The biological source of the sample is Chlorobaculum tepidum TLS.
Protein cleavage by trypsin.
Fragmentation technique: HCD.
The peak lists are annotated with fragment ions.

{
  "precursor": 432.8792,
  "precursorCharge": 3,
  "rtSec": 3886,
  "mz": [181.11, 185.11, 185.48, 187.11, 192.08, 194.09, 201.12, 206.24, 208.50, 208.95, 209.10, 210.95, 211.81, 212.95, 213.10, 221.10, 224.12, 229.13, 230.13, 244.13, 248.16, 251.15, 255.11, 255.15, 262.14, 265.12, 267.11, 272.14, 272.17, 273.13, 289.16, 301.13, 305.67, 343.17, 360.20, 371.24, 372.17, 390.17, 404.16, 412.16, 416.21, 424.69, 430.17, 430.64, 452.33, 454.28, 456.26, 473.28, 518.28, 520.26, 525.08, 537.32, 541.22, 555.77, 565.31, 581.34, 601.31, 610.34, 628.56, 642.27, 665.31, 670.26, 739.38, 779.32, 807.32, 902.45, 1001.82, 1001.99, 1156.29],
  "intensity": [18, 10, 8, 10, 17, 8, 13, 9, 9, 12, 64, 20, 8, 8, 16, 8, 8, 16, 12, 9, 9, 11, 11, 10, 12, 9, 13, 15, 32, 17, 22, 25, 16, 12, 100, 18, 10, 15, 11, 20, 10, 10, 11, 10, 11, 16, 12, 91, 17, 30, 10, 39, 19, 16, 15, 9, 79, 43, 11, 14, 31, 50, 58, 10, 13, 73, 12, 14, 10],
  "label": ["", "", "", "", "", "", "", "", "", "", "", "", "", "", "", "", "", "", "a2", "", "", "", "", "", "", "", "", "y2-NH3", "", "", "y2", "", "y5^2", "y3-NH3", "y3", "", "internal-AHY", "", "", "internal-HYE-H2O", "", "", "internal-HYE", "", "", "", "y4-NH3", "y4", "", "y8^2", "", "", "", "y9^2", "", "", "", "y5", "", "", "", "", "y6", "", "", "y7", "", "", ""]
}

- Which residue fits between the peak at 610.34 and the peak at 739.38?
  Observed 129.04, residue mass 129.04, matched to glutamate (E).

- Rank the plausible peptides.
  WAHYEHLANR [99%]